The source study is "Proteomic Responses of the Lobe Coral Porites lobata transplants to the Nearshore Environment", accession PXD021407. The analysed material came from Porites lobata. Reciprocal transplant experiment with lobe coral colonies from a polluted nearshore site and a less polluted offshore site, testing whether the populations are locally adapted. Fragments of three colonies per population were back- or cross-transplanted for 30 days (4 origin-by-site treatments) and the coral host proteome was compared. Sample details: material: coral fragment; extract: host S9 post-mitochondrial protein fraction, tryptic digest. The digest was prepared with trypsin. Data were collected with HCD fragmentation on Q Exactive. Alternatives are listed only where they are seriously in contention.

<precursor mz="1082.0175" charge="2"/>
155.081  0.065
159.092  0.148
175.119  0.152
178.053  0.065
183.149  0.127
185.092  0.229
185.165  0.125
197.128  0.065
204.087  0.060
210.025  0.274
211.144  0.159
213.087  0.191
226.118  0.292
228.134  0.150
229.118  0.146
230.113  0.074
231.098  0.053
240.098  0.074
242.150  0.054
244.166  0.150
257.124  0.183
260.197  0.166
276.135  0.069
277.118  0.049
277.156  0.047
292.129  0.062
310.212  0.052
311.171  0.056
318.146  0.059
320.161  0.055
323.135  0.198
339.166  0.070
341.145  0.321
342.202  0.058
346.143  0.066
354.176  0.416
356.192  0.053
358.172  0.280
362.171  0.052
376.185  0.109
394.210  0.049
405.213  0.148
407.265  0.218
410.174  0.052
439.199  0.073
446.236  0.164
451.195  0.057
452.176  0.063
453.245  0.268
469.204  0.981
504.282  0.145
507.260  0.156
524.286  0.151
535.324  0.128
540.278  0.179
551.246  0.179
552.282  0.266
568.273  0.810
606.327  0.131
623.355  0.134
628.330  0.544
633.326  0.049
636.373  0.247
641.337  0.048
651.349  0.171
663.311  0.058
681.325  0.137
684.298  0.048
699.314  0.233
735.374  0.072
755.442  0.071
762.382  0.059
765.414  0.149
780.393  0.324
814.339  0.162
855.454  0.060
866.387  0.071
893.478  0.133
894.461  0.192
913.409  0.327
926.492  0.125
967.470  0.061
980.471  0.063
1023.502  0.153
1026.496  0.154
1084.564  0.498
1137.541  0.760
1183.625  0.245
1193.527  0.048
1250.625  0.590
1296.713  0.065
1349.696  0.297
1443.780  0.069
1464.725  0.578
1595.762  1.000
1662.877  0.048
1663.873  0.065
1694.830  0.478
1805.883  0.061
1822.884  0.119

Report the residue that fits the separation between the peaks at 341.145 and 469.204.
Between the peaks lies a gap of 128.059, matching glutamine (Q), for which the residue mass is 128.059.

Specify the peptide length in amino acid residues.
18 amino acid residues.

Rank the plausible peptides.
#1 DPQQVMDVINEEETQFLK (prob. 99%)

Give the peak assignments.
260.197 y2, 407.265 y3, 535.324 y4, 636.373 y5, 765.414 y6, 894.461 y7, 1023.502 y8, 1137.541 y9, 1250.625 y10, 1349.696 y11, 1464.725 y12, 1595.762 y13, 1694.830 y14, 1822.884 y15, 213.087 b2, 341.145 b3, 469.204 b4, 568.273 b5, 699.314 b6, 814.339 b7, 913.409 b8, 1026.496 b9, 967.470 y16-NH3²⁺, 323.135 b3-H2O, 451.195 b4-H2O, 452.176 b4-NH3, 551.246 b5-NH3, 185.092 a2, 540.278 a5, 226.118 internal-PQ, 228.134 internal-QV, 230.113 internal-TQ, 231.098 internal-ET, 257.124 internal-QQ, 276.135 internal-QF, 346.143 internal-VMD, 354.176 internal-PQQ, 356.192 internal-QQV, 453.245 internal-PQQV